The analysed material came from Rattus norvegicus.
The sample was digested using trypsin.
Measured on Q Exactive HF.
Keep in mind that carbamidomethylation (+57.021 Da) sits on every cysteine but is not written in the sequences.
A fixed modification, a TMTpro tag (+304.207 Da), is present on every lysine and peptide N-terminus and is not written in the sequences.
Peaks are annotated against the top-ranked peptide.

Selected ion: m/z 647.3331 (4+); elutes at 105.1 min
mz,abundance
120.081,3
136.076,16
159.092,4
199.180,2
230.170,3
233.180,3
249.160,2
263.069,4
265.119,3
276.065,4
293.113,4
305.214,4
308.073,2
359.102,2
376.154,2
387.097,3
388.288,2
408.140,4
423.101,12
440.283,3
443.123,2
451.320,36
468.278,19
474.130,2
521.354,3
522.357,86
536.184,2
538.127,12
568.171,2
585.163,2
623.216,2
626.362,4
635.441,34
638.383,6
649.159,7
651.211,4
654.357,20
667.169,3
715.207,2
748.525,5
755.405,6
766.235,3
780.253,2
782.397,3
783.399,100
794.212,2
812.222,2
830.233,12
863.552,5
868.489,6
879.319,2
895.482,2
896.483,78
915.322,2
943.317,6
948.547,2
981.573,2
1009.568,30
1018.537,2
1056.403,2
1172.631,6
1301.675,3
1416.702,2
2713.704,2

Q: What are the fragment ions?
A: 451.320 y1 +K, 522.357 y2 +A, 635.441 y3 +I, 748.525 y4 +L, 863.552 y5 +D, 468.278 b1 +Y, 654.357 b2 +W, 783.399 b3 +E, 896.483 b4 +L, 1009.568 b5 +I, 1172.631 b6 +Y, 1301.675 b7 +E, 1416.702 b8 +D, 440.283 a1, 626.362 a2, 755.405 a3, 868.489 a4, 981.573 a5, 263.069 M(+15.99)D internal, 265.119 YE-CO internal, 276.065 DC internal, 293.113 YE internal, 308.073 CM(+15.99) internal, 376.154 M(+15.99)DL internal, 408.140 YED internal, 423.101 DCM(+15.99) internal, 536.184 CM(+15.99)DL internal, 538.127 DCM(+15.99)D internal, 568.171 YEDC internal, 136.076 immonium Y, 159.092 immonium W, 305.214 tag ion

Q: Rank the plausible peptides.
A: YWELIYEDCM(+15.99)DLIAK
Estimated probability: 99%
Alternative assignments: nothing close

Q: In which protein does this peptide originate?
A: Citrate synthase, mitochondrial (Cs, Q8VHF5), residues 194 to 208 (other genes whose proteins hold it: 2).

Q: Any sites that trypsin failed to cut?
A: No missed sites.

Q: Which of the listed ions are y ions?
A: y1, y2, y3, y4 and y5.

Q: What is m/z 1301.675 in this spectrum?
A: At m/z 1301.675: b7, corresponding to the first 7 residues (YWELIYE), charge 1+.